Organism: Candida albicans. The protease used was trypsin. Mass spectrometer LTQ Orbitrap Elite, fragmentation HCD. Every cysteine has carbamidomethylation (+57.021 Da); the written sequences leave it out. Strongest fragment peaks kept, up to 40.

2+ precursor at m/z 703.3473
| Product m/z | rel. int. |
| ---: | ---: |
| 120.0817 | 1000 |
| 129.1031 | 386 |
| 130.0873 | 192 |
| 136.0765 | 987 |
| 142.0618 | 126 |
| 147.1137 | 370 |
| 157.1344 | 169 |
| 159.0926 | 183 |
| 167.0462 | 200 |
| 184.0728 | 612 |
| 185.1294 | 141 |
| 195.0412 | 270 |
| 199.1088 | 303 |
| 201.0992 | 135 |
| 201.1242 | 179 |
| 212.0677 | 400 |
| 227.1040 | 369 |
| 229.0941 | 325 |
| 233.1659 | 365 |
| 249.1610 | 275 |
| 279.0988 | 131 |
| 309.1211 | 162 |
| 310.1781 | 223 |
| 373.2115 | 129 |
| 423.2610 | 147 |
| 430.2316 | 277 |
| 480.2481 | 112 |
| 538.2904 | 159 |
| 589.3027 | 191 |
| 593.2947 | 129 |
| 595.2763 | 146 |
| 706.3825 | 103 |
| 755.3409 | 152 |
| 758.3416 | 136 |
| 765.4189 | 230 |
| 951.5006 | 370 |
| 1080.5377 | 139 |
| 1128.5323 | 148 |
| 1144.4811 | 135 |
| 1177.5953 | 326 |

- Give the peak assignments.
  147.1137 -> y1 +K, 310.1781 -> y2 +Y, 423.2610 -> y3 +L, 538.2904 -> y4 +D, 765.4189 -> y6 +NL, 951.5006 -> y7 +W, 1080.5377 -> y8 +E, 1177.5953 -> y9 +P, 589.3027 -> y9(2+), 229.0941 -> b2 +NN, 129.1031 -> y1-H2O, 130.0873 -> y1-NH3, 212.0677 -> b2-NH3, 309.1211 -> b3-NH3, 201.0992 -> a2, 199.1088 -> int. PE-CO, 227.1040 -> int. PE, 755.3409 -> int. PEWNLD, 136.0765 -> immonium Y, 159.0926 -> immonium W

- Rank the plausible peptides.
  NNPEWNLDLYK (prob. 0.99)

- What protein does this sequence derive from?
  pH-responsive protein 1 (PHR1, P43076), residues 136 to 146.

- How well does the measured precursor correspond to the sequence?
  Using the theoretical m/z of 703.3410, one obtains an error of +9.0 ppm.

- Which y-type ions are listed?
  y1, y2, y3, y4, y6, y7, y8 and y9.